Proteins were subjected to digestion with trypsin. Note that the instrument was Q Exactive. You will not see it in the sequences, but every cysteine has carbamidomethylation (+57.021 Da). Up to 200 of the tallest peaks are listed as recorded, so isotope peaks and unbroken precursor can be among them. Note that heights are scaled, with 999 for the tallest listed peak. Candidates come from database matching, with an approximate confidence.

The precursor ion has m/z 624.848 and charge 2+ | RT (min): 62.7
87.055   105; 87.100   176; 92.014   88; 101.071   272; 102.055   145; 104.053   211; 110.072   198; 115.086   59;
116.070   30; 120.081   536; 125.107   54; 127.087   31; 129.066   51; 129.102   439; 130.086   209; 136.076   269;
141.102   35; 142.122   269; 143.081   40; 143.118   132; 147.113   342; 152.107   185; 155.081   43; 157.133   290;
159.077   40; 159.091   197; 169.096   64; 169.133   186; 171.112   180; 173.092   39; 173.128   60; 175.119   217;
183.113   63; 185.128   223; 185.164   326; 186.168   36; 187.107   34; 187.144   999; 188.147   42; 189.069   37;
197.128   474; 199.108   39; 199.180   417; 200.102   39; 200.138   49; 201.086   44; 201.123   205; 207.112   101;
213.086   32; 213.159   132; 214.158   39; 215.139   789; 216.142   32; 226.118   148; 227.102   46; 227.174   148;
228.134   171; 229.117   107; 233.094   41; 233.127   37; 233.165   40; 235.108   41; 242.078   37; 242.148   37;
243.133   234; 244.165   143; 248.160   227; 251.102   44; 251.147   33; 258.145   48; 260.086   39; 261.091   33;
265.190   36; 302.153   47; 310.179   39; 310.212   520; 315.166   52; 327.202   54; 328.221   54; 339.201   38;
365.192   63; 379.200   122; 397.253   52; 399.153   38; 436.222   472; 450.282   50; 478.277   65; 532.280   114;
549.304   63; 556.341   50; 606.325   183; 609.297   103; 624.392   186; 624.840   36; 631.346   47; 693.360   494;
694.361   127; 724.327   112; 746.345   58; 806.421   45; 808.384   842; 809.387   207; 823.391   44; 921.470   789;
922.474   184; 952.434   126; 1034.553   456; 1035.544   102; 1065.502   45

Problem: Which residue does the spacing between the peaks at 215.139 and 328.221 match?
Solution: The spacing of 113.082 matches leucine or isoleucine (L/I), whose residue mass is 113.084.

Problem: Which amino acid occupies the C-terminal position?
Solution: Lysine (K).

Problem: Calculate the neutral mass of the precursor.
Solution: 1247.681 Da, i.e. (m/z − 1.00728) × 2.

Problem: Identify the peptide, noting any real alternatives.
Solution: LTIIDSGIGMTK
Reliability: 0.99

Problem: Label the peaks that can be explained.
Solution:
mz,ion
147.113,y1+
248.160,y2+
379.200,y3+
436.222,y4+
549.304,y5+
606.325,y6+
693.360,y7+
808.384,y8+
921.470,y9+
1034.553,y10+
215.139,b2+
328.221,b3+
129.102,y1-H2O+
130.086,y1-NH3+
532.280,y5-NH3+
197.128,b2-H2O+
310.212,b3-H2O+
187.144,a2+
143.118,internal-GI-CO
171.112,internal-GI
189.069,internal-GM
199.180,internal-II-CO
201.123,internal-ID-CO
227.174,internal-II
228.134,internal-GIG
229.117,internal-ID
233.094,internal-MT
242.078,internal-DSG-H2O
258.145,internal-SGI
260.086,internal-DSG
302.153,internal-IGM
315.166,internal-SGIG
104.053,imm. M
188.147,a2+ isotope
216.142,b2+ isotope
694.361,y7+ isotope
809.387,y8+ isotope
922.474,y9+ isotope

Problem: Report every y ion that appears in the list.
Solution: y1, y2, y3, y4, y5, y6, y7, y8, y9 and y10.

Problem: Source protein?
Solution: Histidine kinase/HSP90-like ATPase domain-containing protein (PANT1444_LOCUS2762, A0A6T7NR60), residues 77 to 88; it is shared, with other genes numbering 2.

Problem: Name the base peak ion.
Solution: For m/z 187.144, the assignment is a2+: the first 2 residues (LT), charge 1+, minus CO.

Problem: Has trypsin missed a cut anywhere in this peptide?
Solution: No missed cleavages.